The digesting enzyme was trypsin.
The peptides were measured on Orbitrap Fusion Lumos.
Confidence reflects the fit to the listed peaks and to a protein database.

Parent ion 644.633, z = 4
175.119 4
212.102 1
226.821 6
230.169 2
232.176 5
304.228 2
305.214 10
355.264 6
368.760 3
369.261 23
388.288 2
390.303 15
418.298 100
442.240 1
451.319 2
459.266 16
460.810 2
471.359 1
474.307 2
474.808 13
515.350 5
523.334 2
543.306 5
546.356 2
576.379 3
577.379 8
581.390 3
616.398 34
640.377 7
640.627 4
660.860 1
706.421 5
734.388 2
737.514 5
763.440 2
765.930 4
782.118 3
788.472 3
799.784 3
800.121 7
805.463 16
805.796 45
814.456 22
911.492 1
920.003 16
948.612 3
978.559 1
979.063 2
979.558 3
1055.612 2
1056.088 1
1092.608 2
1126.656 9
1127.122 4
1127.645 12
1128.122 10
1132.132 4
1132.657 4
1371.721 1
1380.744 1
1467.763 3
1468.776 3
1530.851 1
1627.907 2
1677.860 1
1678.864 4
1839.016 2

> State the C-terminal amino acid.
Arginine (R)

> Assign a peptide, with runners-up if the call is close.
[+304.2071]-K[+304.2071]PNPPIK[+304.2071]NEADNGLR [99%]

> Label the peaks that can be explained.
b1^2	369.26
y12^2	814.46
y4	459.27
y14^2	920.00
b3^2	474.81
intact tag	305.21
precursor-NH3^4	640.38
b1	737.51
y12^3	543.31
b11^3	706.42
y11^2	765.93
precursor-NH3^4 iso1	640.63
y1	175.12
b3	948.61
b13^3	763.44
y14	1839.02
b4^2	523.33
y12	1627.91
y9^2	660.86
y14-NH3^2	911.49
y4-NH3	442.24
y11	1530.85

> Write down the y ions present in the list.
y1, y4, y9, y11, y12 and y14.

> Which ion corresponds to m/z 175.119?
What appears at m/z 175.119 is y1, namely the last residue (R), charge 1+.